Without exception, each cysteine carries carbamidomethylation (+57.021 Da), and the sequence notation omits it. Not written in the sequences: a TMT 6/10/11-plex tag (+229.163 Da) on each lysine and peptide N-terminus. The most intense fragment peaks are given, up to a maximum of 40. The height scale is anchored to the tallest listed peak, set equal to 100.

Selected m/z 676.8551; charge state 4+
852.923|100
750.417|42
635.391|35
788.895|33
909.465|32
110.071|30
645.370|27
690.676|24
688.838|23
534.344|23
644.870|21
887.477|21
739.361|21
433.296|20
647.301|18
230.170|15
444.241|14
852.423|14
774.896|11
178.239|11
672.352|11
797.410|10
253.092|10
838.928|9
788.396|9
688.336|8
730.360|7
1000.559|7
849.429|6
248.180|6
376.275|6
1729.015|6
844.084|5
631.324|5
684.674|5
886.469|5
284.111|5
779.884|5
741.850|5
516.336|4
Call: CQEPCKDTVQIHDTTGK
Certainty: 99%
Alternative assignments: none
Chemical formula: C105[13C]12H193N28[15N]3O37S2
Mass error: -0.6 ppm
Explained intensity: 75%
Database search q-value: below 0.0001
Protein match: Fibrinogen C-terminal domain-containing protein (FGG, A0ABI7YZQ5)
Observed mass: 2703.391 Da
Residues the ladder does not order: C1-E3, P4-K6
Peak identities:
- 376.28: y1+
- 433.30: y2+
- 534.34: y3+
- 635.39: y4+
- 750.42: y5+
- 887.48: y6+
- 444.24: y6++
- 1000.56: y7+
- 647.30: b3+
- 631.32: b6++
- 688.84: b7++
- 739.36: b8++
- 788.90: b9++
- 852.92: b10++
- 909.47: b11++
- 690.68: b13+++
- 516.34: y3-H2O+
- 730.36: b8-H2O++
- 779.88: b9-H2O++
- 672.35: parent-H2O++++
- 253.09: internal HD
- 110.07: imm. H
- 230.17: intact tag

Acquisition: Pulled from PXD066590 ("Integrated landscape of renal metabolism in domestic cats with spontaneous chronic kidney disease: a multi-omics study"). Species of origin: Felis catus. Conditions of this sample: material: kidney cortex. Peptides were generated by digestion with trypsin. Acquisition was done on Orbitrap Fusion Lumos.